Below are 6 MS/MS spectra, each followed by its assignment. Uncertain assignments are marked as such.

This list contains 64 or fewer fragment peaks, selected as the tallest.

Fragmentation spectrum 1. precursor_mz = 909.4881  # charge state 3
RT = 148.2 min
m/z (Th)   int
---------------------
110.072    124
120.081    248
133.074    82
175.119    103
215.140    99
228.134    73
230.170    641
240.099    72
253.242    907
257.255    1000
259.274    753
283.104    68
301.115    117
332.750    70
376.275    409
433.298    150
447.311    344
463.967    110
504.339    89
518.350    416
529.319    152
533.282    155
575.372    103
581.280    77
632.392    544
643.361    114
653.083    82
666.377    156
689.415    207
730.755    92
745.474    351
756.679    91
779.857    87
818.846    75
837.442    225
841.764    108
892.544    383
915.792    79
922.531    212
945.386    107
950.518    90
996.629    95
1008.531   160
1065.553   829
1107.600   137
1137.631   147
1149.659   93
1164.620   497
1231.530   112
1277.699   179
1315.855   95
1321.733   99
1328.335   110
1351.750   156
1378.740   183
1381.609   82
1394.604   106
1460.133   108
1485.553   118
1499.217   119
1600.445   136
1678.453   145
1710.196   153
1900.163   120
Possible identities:
1. (+229.16)-LGEH(+57.02)NIDVLEGNEQFINAAK(+229.16) - 0.30
2. other - 0.70
Peak identities: immonium H (110.07); immonium F (120.08); intact tag (230.17); int EGN-H2O (283.10); int EGN (301.12); y1+ (376.28); y2+ (447.31); y3+ (518.35); b3+ (529.32); b7++ (533.28); y4+ (632.39); y5+ (745.47); b5+ (837.44); y6+ (892.54); a6+ (922.53); b6+ (950.52); b7+ (1065.55); b8+ (1164.62); b9+ (1277.70)

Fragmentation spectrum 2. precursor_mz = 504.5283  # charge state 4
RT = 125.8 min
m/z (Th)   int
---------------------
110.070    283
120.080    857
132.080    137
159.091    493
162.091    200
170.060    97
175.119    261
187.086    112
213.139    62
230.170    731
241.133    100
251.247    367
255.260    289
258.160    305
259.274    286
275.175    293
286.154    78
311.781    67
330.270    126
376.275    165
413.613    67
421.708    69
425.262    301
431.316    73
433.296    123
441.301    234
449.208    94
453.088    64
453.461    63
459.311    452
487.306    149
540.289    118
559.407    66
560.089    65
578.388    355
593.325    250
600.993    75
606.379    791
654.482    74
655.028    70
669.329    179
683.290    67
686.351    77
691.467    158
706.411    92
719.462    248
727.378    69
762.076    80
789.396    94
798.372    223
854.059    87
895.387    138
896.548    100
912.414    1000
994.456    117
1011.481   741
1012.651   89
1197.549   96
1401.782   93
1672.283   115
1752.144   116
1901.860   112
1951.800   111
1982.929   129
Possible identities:
1. K(+229.16)TFLVWVNEEDHLR - 0.98
Chemical formula: C90[13C]4H144N23[15N]O25; Bonds covered: 10 of 13
Peak identities: immonium H (110.07); immonium F (120.08); immonium W (159.09); y1+ (175.12); intact tag (230.17); int VW-CO (258.16); int VW (286.15); a1+ (330.27); y3+ (425.26); a2+ (431.32); b2-H2O+ (441.30); b2+ (459.31); y4+ (540.29); a3+ (578.39); b3+ (606.38); y5+ (669.33); a4+ (691.47); b4+ (719.46); y6+ (798.37); y7-NH3+ (895.39); y7+ (912.41); y8-NH3+ (994.46); y8+ (1011.48)

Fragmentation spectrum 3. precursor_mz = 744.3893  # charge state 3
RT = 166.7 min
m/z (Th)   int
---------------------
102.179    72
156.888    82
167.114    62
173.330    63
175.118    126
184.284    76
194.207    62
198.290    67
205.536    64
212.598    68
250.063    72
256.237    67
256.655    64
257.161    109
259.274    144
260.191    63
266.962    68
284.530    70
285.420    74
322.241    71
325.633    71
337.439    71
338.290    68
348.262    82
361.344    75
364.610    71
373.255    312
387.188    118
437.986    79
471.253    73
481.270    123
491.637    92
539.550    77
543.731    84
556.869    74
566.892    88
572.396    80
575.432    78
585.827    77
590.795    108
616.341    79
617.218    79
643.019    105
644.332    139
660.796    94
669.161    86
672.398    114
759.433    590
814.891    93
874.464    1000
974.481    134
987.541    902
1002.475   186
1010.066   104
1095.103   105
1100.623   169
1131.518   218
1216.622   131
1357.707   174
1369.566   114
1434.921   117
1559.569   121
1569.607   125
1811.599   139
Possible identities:
1. (+229.16)-GH(+57.02)YTEGAELIDSALDVVR - 0.75
2. other - 0.25
Peak identities: y1+ (175.12); y2-NH3+ (257.16); y3+ (373.26); int IDSA (387.19); y4-NH3+ (471.25); b2+ (481.27); a3+ (616.34); b3+ (644.33); y6+ (672.40); y7+ (759.43); y8+ (874.46); a7+ (974.48); y9+ (987.54); b7+ (1002.48); y10+ (1100.62); b8+ (1131.52); b10+ (1357.71)

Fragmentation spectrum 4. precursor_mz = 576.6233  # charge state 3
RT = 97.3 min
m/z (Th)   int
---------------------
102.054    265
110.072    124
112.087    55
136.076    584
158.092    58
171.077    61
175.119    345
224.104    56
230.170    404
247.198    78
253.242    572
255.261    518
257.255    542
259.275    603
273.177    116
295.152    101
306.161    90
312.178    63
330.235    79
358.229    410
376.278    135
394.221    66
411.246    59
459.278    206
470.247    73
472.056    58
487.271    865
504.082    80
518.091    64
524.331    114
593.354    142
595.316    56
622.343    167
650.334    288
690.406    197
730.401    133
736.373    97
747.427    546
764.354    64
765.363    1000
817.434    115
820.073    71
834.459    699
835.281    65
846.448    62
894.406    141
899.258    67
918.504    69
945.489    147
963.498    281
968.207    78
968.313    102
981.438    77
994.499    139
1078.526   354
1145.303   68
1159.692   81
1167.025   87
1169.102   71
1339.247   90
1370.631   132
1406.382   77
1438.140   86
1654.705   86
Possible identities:
1. (+229.16)-QEYDESGPS(-18.01)IVHR - 0.90
Chemical formula: C72[13C]4H115N20[15N]O25; Bonds covered: 12 of 12
Peak identities: immonium E (102.05); immonium H (110.07); immonium R-NH3 (112.09); immonium Y (136.08); y1-NH3+ (158.09); y1+ (175.12); int GPS(-18.01) (224.10); intact tag (230.17); y2-NH3+ (295.15); y2+ (312.18); a1+ (330.24); b1+ (358.23); y3-NH3+ (394.22); y3+ (411.25); a2+ (459.28); b2-NH3+ (470.25); b2+ (487.27); y4+ (524.33); y5+ (593.35); a3+ (622.34); b3+ (650.33); y6+ (690.41); y7-NH3+ (730.40); y7+ (747.43); b4+ (765.36); y8-NH3+ (817.43); y8+ (834.46); b5+ (894.41); y9-H2O+ (945.49); y9+ (963.50); b6+ (981.44); y10+ (1078.53); y12+ (1370.63)

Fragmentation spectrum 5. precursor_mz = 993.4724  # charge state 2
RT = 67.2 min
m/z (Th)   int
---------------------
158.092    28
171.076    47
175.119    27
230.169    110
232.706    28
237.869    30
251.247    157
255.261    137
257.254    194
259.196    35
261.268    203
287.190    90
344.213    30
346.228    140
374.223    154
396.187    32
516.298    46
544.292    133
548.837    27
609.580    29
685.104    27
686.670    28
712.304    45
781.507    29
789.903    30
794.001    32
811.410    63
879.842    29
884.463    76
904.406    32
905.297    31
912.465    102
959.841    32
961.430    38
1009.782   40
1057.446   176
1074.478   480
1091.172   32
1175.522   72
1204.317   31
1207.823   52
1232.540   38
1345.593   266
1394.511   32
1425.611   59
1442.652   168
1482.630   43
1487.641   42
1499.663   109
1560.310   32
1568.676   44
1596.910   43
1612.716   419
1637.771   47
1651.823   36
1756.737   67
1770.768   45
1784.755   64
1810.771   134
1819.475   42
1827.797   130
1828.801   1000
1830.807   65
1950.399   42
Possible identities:
1. (+229.16)-GSP(+15.99)GPP(+15.99)GTP(+15.99)GPQGMQGMR - 0.75
2. other - 0.25
Peak identities: y1-NH3+ (158.09); int P(+15.99)G (171.08); y1+ (175.12); intact tag (230.17); a1+ (259.20); b1+ (287.19); a2+ (346.23); b2+ (374.22); int P(+15.99)GPQ (396.19); a4+ (516.30); b4+ (544.29); b7+ (811.41); a8+ (884.46); y8+ (904.41); b8+ (912.47); y9+ (961.43); y10-NH3+ (1057.45); y10+ (1074.48); y11+ (1175.52); y12+ (1232.54); y13+ (1345.59); y14-NH3+ (1425.61); y14+ (1442.65); y15-NH3+ (1482.63); y15+ (1499.66); y16+ (1612.72)

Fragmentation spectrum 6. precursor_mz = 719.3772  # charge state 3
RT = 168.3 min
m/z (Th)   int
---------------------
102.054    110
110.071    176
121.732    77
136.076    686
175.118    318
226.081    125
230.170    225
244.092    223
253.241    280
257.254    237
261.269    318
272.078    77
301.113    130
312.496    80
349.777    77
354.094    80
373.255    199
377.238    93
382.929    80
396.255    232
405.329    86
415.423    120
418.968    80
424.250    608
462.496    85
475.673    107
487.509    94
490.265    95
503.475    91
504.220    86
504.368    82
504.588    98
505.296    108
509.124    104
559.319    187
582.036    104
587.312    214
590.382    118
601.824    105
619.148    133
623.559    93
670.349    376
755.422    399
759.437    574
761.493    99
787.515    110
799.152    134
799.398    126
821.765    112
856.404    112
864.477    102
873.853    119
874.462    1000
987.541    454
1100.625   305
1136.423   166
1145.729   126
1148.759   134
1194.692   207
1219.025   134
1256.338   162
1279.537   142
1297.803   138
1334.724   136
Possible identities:
1. (+229.16)-GHYT(-18.01)EGAELIDSALDVVR - 0.70
2. (+229.16)-GHYTE(-18.01)GAELIDSALDVVR - 0.15
3. other - 0.15
The doubt is over which residue is modified.
Protein's organism: Mytilus galloprovincialis
Peak identities under the best match: immonium E (102.05); immonium H (110.07); immonium Y (136.08); y1+ (175.12); intact tag (230.17); y3+ (373.26); a2+ (396.26); b2+ (424.25); a3+ (559.32); b3+ (587.31); b4+ (670.35); y7+ (759.44); b5+ (799.40); b6+ (856.40); y8+ (874.46); y9+ (987.54); y10+ (1100.63)

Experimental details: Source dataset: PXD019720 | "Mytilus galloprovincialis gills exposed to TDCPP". Organism: Mytilus galloprovincialis. Protease for the digest: trypsin. Measurements were performed with LTQ Orbitrap Elite as the instrument.